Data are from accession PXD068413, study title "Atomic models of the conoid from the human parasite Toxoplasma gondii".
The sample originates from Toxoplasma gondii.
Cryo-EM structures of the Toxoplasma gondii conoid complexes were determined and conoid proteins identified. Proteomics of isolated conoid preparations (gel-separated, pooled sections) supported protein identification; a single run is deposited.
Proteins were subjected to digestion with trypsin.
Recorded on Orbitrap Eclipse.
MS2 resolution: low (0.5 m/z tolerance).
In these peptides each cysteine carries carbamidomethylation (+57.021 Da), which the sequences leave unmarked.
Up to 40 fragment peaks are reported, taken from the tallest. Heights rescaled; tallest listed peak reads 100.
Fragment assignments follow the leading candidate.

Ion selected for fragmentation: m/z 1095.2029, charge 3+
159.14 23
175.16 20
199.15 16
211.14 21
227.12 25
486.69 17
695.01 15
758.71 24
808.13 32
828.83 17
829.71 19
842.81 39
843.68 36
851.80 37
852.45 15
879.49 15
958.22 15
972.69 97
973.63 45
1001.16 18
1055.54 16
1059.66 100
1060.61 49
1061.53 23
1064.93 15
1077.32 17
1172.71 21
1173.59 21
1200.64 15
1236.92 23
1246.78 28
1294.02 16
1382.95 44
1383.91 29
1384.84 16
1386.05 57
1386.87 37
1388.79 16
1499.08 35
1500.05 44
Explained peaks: 159.14: a2, 175.16: y1, 808.13: b16(2+), 851.80: b17(2+), 972.69: y10, 973.63: y10+i, 1059.66: y11, 1060.61: y11+i, 1172.71: y12, 1294.02: y26(2+), 1382.95: y14, 1383.91: y14+i, 1386.05: y28(2+), 1499.08: y30(2+)
Peptide: SVTPEPSDSVGREESGSEAPLISPSASSLASPR
Confidence: 90%
Mods: none | Precursor mass error: +0.5 ppm | Matched intensity: 52% | Bonds covered: 10 of 32 | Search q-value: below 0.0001 | Protein's organism: Toxoplasma gondii | Neutral mass: 3282.587 Da | Order not fixed by the main ion series: S1-T3, P4-E5, P6-S7, D8-G16, E18-A19, P20-L21, P24-P32